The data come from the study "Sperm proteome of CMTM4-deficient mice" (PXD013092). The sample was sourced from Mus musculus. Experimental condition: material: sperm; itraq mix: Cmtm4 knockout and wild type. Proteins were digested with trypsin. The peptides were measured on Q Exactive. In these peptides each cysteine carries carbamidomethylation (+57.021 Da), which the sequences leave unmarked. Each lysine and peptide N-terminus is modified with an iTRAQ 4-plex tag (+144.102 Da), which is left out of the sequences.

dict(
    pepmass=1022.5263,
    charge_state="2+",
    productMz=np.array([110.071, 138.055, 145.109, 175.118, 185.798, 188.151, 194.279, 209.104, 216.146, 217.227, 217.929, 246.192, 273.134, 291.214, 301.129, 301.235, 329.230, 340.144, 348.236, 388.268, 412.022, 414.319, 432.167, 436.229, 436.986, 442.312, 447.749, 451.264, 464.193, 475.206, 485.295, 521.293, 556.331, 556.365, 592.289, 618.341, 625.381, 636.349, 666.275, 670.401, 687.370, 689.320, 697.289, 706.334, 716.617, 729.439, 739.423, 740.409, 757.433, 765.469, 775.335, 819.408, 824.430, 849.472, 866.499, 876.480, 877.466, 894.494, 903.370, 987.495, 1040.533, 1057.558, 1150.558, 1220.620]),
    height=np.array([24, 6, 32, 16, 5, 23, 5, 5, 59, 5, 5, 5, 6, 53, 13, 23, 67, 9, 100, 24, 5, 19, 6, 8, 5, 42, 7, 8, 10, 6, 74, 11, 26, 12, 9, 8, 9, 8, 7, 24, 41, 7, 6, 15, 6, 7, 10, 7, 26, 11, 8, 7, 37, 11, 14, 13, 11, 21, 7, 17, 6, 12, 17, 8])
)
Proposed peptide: ALLNNSHYYHMAHGK - secure
Modifications: only the fixed ones | Monoisotopic mass: 2043.0352 Da | Intensity explained: 78% | Bonds covered: 13 of 14 | Protein's organism: Mus musculus | Precursor neutral mass: 2043.038 Da | Order not fixed by the main ion series: none
Fragment matches:
291.214  y1 +K
348.236  y2 +G
485.295  y3 +H
556.331  y4 +A
687.370  y5 +M
824.430  y6 +H
987.495  y7 +Y
1150.558  y8 +Y
216.146  b1 +A
329.230  b2 +L
442.312  b3 +L
670.401  b5 +NN
757.433  b6 +S
894.494  b7 +H
447.749  b7(2+)
1057.558  b8 +Y
1220.620  b9 +Y
739.423  b6-H2O
740.409  b6-NH3
876.480  b7-H2O
877.466  b7-NH3
1040.533  b8-NH3
188.151  a1
301.235  a2
414.319  a3
729.439  a6
866.499  a7
209.104  internal AH
273.134  internal HY-CO
301.129  internal HY
340.144  internal HMA
432.167  internal YHM
464.193  internal HYY
110.071  imm. H
145.109  whole tag